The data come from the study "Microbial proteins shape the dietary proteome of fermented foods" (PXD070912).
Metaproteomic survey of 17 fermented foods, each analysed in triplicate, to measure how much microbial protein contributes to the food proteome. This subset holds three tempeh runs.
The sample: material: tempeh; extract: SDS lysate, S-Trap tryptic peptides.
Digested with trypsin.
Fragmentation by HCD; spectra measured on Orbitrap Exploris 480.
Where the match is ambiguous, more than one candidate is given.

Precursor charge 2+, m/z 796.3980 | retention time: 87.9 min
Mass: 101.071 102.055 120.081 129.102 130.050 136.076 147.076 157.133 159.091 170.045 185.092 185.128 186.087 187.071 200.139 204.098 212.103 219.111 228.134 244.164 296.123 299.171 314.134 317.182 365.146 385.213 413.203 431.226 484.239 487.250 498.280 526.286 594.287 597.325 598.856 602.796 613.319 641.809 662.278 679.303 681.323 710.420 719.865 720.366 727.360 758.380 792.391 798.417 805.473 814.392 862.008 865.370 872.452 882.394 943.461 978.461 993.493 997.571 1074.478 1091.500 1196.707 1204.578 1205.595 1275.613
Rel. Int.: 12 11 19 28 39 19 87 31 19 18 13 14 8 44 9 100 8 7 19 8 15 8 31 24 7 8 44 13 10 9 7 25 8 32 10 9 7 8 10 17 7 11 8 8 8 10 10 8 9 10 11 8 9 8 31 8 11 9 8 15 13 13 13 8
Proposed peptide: AIPSEVLSNSYNLGQ [confident, 99%]
Chemical formula: C69H110N18O25 | Calculated mass: 1590.7890 Da | Mass error: -4.7 ppm | Intensity explained: 64% | Peptide ends: one end was not made by the enzyme | Order not shown by the fragments: A1-I2, P3-V6, S8-N9
Ions assigned:
204.098 y2
147.076 y1
187.071 y2-17
413.203 int. PSEV
130.050 y1-17
597.325 b6
157.133 a2
314.134 int. PSE
526.286 int. PSEVL
317.182 y3
136.076 immonium Y
228.134 int. NL
296.123 int. PSE-18
185.128 b2
185.092 int. PS
1205.595 y11-18
431.226 y4
101.071 immonium Q
102.055 immonium E
710.420 b7
200.139 int. NL-28
299.171 y3-18
594.287 y5
865.370 y8-17
882.394 y8
1275.613 b12
978.461 y9-17
186.087 y2-18
613.319 int. PSEVLS
681.323 y6
365.146 int. NSY